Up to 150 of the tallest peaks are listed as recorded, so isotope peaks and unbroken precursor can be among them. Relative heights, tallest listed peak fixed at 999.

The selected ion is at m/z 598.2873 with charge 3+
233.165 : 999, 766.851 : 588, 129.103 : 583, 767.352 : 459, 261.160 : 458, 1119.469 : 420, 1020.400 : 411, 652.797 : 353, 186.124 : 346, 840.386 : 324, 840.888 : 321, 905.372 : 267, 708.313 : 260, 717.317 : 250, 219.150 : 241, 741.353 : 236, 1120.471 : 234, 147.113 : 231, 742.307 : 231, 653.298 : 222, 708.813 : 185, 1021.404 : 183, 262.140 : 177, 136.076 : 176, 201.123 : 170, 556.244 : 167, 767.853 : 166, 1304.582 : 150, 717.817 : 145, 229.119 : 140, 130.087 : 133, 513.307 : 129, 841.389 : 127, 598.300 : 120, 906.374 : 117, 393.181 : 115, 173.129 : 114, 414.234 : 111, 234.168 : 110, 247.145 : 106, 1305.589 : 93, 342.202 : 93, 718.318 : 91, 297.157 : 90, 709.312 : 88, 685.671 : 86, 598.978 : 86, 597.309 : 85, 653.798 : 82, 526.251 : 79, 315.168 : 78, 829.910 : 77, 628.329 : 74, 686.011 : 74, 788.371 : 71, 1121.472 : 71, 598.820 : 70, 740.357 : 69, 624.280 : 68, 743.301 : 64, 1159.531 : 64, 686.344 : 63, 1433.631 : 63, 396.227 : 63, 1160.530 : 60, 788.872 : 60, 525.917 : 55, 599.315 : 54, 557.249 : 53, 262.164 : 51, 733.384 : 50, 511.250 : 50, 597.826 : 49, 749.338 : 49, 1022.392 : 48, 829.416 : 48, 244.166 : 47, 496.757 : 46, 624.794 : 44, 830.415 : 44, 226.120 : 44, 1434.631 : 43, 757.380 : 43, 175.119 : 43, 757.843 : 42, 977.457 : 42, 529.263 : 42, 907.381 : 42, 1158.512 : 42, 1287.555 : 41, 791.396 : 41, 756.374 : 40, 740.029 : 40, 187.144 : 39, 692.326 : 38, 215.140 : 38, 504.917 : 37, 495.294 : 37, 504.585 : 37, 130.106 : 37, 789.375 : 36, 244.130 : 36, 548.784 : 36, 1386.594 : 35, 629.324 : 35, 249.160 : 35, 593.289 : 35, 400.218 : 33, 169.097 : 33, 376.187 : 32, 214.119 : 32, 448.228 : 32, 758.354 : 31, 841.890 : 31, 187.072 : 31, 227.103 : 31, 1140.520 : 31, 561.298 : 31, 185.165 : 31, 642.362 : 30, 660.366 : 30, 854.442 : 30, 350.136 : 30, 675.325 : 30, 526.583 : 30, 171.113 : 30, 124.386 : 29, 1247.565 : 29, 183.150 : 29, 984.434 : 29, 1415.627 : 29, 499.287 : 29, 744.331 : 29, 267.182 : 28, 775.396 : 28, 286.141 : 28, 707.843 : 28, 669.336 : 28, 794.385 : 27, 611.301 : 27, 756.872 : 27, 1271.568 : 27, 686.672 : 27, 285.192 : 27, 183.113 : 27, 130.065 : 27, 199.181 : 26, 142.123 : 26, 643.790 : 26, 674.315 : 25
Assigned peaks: 147.113 y1 | 262.140 y2 | 393.181 y3 | 556.244 y4 | 742.307 y6 | 905.372 y7 | 1020.400 y8 | 1119.469 y9 | 1247.565 y10 | 624.280 y10²⁺ | 1304.582 y11 | 652.797 y11²⁺ | 1433.631 y12 | 717.317 y12²⁺ | 766.851 y13²⁺ | 840.386 y14²⁺ | 261.160 b2 | 129.103 y1-H2O | 130.087 y1-NH3 | 244.130 y2-H2O | 1287.555 y11-NH3 | 643.790 y11-H2O²⁺ | 1415.627 y12-H2O | 708.313 y12-H2O²⁺ | 692.326 b12-NH3²⁺ | 757.843 b13-NH3²⁺ | 233.165 a2 | 186.124 internal GK | 187.072 internal EG | 201.123 internal VE-CO | 219.150 internal FV-CO | 229.119 internal VE | 247.145 internal FV | 285.192 internal GKV | 286.141 internal VEG | 297.157 internal EGK-H2O | 315.168 internal EGK | 350.136 internal YGE | 376.187 internal FVE | 400.218 internal GKVD | 414.234 internal VEGK | 136.076 immonium Y | 130.106 y1-H2O 13C | 234.168 a2 13C | 262.164 b2 13C | 557.249 y4 13C | 653.298 y11²⁺ 13C | 653.798 y11²⁺ 13C2 | 708.813 y12-H2O²⁺ 13C | 709.312 y12-H2O²⁺ 13C2 | 717.817 y12²⁺ 13C | 718.318 y12²⁺ 13C2 | 767.352 y13²⁺ 13C | 767.853 y13²⁺ 13C2 | 840.888 y14²⁺ 13C | 841.389 y14²⁺ 13C2 | 841.890 y14²⁺ 13C3 | 906.374 y7 13C | 907.381 y7 13C2 | 1021.404 y8 13C | 1120.471 y9 13C | 1121.472 y9 13C2 | 1305.589 y11 13C | 1434.631 y12 13C
Proposed sequence: IFVEGKVDYGEYMDK
Probability: 0.99
Mods: none | Chemical formula: C82H121N17O26S | Monoisotopic mass: 1791.8389 Da | Error: +0.6 ppm | Intensity explained: 73% | Bond coverage: 13 of 14 | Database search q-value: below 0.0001 | From protein: Single-stranded DNA-binding protein, mitochondrial (Ssbp1, Q9CYR0) | Neutral mass: 1791.840 Da | Order not fixed by the main ion series: G10-E11

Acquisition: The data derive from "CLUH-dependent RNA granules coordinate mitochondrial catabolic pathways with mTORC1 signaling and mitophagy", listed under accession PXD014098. Taxonomy: Mus musculus. The sample: material: primary hepatocytes; genotype: liver-specific Cluh knockout. Proteins were proteolysed with trypsin. Tandem mass spectra were obtained on Q Exactive by means of HCD fragmentation.